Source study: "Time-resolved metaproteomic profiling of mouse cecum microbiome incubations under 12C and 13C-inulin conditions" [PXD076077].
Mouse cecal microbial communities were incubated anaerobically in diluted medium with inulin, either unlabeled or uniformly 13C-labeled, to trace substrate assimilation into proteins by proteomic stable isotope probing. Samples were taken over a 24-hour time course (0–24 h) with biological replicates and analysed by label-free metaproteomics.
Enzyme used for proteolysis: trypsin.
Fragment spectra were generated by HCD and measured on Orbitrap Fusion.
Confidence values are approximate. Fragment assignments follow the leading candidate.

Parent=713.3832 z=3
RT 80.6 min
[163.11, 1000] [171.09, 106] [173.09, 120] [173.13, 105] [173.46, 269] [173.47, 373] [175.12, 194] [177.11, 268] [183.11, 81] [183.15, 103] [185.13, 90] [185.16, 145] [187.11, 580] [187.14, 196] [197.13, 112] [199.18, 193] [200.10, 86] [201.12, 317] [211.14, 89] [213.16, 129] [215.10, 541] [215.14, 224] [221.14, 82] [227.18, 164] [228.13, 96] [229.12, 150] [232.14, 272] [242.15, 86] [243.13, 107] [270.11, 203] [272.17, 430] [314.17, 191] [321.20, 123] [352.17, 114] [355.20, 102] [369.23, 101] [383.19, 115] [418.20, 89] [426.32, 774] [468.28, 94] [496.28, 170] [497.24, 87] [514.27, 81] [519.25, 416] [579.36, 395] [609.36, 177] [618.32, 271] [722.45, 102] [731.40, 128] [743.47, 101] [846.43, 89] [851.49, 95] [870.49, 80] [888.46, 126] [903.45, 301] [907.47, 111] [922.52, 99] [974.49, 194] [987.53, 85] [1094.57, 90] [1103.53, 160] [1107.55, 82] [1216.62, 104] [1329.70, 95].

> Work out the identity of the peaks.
{"a2": 187.11, "b2": 215.10, "y5": 519.25, "y9": 903.45, "y2": 232.14, "y6": 618.32, "int PGD": 270.11, "y10": 974.49, "y1": 175.12, "b3": 314.17, "int PGDILL": 609.36, "int PGDIL": 496.28, "y11": 1103.53, "y7": 731.40, "int PGDI": 383.19, "y12": 1216.62, "b9": 922.52, "y13": 1329.70, "y4": 418.20, "y8": 846.43}

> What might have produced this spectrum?
- DVVPGDILLLEAGDLVTADGR (very strong)